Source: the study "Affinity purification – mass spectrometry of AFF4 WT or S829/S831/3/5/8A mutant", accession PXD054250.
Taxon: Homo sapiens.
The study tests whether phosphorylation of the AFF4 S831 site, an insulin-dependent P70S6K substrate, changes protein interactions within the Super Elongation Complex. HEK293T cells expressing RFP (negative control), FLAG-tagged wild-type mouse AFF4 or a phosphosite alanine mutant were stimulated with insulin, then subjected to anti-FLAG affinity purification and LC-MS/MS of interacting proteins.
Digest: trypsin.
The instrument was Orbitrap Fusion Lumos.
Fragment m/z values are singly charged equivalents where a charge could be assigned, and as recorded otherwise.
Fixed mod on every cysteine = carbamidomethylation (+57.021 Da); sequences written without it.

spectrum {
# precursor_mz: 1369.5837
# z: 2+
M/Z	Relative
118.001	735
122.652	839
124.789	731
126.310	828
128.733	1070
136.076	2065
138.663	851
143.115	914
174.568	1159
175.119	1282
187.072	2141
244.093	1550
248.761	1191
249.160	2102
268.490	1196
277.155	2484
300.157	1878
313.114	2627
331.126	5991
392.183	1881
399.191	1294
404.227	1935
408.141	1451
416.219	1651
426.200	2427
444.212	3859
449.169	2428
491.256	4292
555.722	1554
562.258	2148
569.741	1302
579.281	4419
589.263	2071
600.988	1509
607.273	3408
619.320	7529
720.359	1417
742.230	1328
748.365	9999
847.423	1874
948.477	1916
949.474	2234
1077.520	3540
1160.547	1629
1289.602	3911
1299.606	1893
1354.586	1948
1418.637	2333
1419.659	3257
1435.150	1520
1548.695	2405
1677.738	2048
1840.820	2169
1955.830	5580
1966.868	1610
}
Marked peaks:
175.119 y_1+ +R
404.227 y_3+ +TQ
491.256 y_4+ +S
619.320 y_5+ +Q
748.365 y_6+ +E
847.423 y_7+ +V
948.477 y_8+ +T
1077.520 y_9+ +E
331.126 b_4+
444.212 b_5+ +L
607.273 b_6+ +Y
720.359 b_7+ +I
1289.602 y_11-CH4SO+
1418.637 y_12-CH4SO+
313.114 b_4-H2O+
426.200 b_5-H2O+
589.263 b_6-H2O+
416.219 a_5+
579.281 a_6+
187.072 internal GE
244.093 internal GGE
249.160 internal LY-CO
277.155 internal LY
300.157 internal GEL
392.183 internal YID
408.141 internal DYE
136.076 imm. Y
949.474 y_8+ isotope
Leading candidate: SGGELYIDYEEEEM[+15.9949]ETVEQSTQR
Probability correct: 0.99
Not ruled out: none close
Mods: oxidation on M14 | Elemental formula: C113H172N28O49S | Monoisotopic mass: 2737.1549 Da | Precursor mass error: -0.7 ppm | Explained intensity: 65% | Bond coverage: 12 of 22 | Source protein: KN motif and ankyrin repeat domain-containing protein 1 (KANK1, Q14678) | Protein positions: 341-363 | Order not shown by the fragments: S1-E4, D8-M14, T21-Q22